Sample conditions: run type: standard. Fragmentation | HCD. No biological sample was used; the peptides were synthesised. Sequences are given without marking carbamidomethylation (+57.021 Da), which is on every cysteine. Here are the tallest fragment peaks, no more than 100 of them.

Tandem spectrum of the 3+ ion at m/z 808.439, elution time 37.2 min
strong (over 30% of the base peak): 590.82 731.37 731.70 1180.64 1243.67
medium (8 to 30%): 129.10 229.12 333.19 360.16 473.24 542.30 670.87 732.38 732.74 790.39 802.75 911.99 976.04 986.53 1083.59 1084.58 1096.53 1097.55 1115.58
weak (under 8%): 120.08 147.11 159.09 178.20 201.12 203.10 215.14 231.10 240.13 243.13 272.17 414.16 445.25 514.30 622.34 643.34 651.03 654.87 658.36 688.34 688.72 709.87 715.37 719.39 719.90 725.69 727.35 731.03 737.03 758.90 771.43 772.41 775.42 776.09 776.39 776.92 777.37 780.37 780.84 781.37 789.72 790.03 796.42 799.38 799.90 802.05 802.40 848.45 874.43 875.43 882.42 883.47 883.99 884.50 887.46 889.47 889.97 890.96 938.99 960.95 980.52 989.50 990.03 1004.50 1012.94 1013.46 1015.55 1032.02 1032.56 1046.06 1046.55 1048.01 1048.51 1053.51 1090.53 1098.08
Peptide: VEMIKGGGTLEKPPPGEGVTLWK - 0.99
Elemental formula: C110H179N27O32S | Monoisotopic mass: 2422.2930 Da | Explained intensity: 57% | Observed mass: 2422.295 Da | Order not fixed by the main ion series: T9-L10, E17-V19
Ions assigned: y11++ = 590.82 | y11 = 1180.64 | b12 = 1243.67 | y18++ = 911.99 | y1-H2O = 129.10 | y10 = 1083.59 | b13++ = 670.87 | b11 = 1115.58 | b3 = 360.16 | b2 = 229.12 | y19++ = 976.04 | b10 = 986.53 | y10++ = 542.30 | precursor-NH3+++ = 802.75 | b11-H2O = 1097.55 | b4 = 473.24 | y2 = 333.19 | y12++ = 654.87 | b21++ = 1046.06 | y21++ = 1098.08 | a2 = 201.12 | y8++ = 445.25 | y22+++ = 775.42 | y20+++ = 688.72 | b8 = 772.41 | y20++ = 1032.56 | y1 = 147.11 | b12++ = 622.34 | b14++ = 719.39 | imm. W = 159.09 | b6 = 658.36 | b19++ = 938.99 | y17++ = 883.47 | LE internal = 243.13 | b7 = 715.37 | b20-H2O++ = 980.52 | TL internal = 215.14 | b20++ = 989.50 | b16++ = 796.42 | y8 = 889.47 | b15-H2O++ = 758.90